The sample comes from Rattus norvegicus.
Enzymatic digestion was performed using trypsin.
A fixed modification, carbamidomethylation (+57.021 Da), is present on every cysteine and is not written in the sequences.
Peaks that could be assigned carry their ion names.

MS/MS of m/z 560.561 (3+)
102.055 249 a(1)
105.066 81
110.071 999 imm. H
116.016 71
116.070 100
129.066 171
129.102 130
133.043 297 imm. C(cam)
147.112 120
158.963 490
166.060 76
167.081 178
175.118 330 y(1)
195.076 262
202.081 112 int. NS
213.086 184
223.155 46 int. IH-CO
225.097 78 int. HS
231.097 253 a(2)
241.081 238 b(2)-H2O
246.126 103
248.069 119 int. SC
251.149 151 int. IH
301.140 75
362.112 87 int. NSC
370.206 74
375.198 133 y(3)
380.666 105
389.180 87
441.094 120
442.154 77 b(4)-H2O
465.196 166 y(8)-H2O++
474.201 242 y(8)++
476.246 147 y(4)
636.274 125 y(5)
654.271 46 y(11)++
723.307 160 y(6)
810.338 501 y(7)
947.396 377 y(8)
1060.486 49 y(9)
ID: EENSCIHSSCTAER [0.99]
Mods: only the fixed ones
Molecular formula: C63H102N22O28S2
Calculated monoisotopic mass: 1678.6675 Da
Bonds covered: 9 of 13
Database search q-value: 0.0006
From protein: C3 and PZP-like, alpha-2-macroglobulin domain containing 8 (Mug6, A0A8I6AG69)
Protein positions: 418-431
Order taken from the database: E1-N3, S4-C5, A12-E13